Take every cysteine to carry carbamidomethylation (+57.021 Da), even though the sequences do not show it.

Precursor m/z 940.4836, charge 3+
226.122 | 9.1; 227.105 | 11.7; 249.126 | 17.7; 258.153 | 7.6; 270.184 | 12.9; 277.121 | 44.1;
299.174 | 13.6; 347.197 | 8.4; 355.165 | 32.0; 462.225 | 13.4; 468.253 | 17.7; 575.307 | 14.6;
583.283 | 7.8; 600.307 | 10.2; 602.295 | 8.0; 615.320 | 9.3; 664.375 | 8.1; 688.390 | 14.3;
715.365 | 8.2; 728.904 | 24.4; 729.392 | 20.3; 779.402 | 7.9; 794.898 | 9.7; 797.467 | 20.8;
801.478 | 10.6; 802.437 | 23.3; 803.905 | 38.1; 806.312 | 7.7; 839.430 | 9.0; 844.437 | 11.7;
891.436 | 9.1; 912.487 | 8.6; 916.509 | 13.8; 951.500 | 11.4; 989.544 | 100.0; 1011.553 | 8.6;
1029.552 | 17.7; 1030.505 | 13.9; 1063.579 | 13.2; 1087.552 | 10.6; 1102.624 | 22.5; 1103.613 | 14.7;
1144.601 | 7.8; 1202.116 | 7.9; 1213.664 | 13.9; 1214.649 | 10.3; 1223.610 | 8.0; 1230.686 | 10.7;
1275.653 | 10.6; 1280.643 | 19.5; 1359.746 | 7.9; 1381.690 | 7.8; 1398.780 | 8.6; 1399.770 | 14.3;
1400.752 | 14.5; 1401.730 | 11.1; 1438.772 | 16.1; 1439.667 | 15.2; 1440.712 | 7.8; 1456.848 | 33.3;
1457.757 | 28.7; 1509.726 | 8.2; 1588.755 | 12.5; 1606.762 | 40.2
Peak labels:
- 347.20: y3
- 462.23: y4
- 575.31: y5
- 688.39: y6
- 801.48: y7
- 916.51: y8
- 1063.58: y9
- 1223.61: y10
- 1280.64: y11
- 1381.69: y12
- 1509.73: y14
- 1606.76: y15
- 803.91: y15^2
- 839.43: y16^2
- 600.31: b6
- 844.44: b8
- 1438.77: b15
- 1588.76: y15-18
- 794.90: y15-18^2
- 226.12: b3-18
- 355.17: b4-18
- 583.28: b6-17
- 299.17: internal LGQ
Top hit: GVSENIMLGQLAPAGTGCFDLLLDAEK (confident)
Elemental formula: C122H199N31O41S2 | Calculated mass: 2818.3881 Da | Error: +14.5 ppm | Matched intensity: 34% | Protein: DNA-directed RNA polymerase II subunit RPB1 (POLR2A, P24928) | Position in protein: 1453-1479 | Precursor neutral mass: 2818.429 Da

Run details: The origin of the sample is Homo sapiens. Experimental condition: strain: HK-2; material: cells. The enzyme used for digestion was trypsin. Measured on Q Exactive (HCD).